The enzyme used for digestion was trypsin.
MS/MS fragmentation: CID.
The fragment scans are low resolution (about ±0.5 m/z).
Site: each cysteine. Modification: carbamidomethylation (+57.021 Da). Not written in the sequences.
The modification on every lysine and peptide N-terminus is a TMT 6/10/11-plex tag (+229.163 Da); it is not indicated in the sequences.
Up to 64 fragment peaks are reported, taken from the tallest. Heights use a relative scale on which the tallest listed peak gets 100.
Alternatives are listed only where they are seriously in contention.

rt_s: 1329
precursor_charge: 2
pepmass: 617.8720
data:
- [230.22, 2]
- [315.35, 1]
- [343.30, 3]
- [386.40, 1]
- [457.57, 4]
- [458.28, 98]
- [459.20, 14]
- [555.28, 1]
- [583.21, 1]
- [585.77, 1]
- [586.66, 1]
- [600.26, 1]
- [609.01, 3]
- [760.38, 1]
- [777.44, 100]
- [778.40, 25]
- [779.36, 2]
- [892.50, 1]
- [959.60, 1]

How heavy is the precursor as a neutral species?
In daltons, 1233.729, from (m/z − 1.00728) × 2.

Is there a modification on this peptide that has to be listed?
No.

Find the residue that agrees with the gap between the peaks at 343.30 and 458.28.
The residue matching the gap of 114.98 is aspartate (D), residue mass 115.03.

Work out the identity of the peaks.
{"b1": 343.30, "b2": 458.28, "b2+i": 459.20, "prec-H2O^2": 609.01, "y7": 777.44, "y7+i": 778.40, "b7": 959.60}

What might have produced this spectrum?
LDPPPPITR
Confidence in the match: 0.99
Not ruled out: nothing close

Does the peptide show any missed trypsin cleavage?
No missed sites.

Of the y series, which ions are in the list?
y7.

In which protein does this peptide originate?
Uncharacterized protein C1orf226 (C1orf226, A1L170), residues 116 to 124.